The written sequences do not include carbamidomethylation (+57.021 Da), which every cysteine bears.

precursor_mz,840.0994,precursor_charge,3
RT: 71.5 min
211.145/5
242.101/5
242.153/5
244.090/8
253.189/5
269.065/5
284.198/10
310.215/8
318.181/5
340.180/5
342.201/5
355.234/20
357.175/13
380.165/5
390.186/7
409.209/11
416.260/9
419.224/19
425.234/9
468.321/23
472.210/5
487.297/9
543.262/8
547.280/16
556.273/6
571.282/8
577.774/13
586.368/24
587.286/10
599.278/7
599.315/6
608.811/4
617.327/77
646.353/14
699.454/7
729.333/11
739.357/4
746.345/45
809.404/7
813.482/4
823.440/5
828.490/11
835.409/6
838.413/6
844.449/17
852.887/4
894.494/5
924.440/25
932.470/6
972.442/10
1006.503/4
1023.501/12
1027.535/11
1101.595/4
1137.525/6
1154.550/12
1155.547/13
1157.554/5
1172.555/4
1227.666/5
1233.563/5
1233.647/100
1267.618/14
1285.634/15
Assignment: NELQNFPELSLPLVDYVQTGNK (0.99)
Mods: none; Mass error: +0.5 ppm; Matched intensity: 56%; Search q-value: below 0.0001; Precursor neutral mass: 2517.276 Da
Labelled peaks: 318.181 (y3), 419.224 (y4), 547.280 (y5), 646.353 (y6), 809.404 (y7), 924.440 (y8), 1023.501 (y9), 1233.647 (y11), 617.327 (y11^2), 244.090 (b2), 357.175 (b3), 599.278 (b5), 746.345 (b6), 972.442 (b8), 1172.555 (b10), 1285.634 (b11), 608.811 (y11-NH3^2), 1154.550 (b10-H2O), 1155.547 (b10-NH3), 1267.618 (b11-H2O), 571.282 (a5), 211.145 (int. LP)

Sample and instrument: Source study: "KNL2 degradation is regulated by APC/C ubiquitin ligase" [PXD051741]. The sample originates from Arabidopsis thaliana. GS-tagged KNL2 was affinity-purified on IgG magnetic beads from PSB-D cell extracts, separated by SDS-PAGE, and the gel lanes were sliced and digested in-gel with trypsin. Peptides were run on a C18 nanoLC coupled to a maXis plus UHR-QTOF with DDA and CID. Sample details: extract: IgG bead affinity purification, in-gel tryptic digest. The protease used was trypsin. Instrument of acquisition: maXis.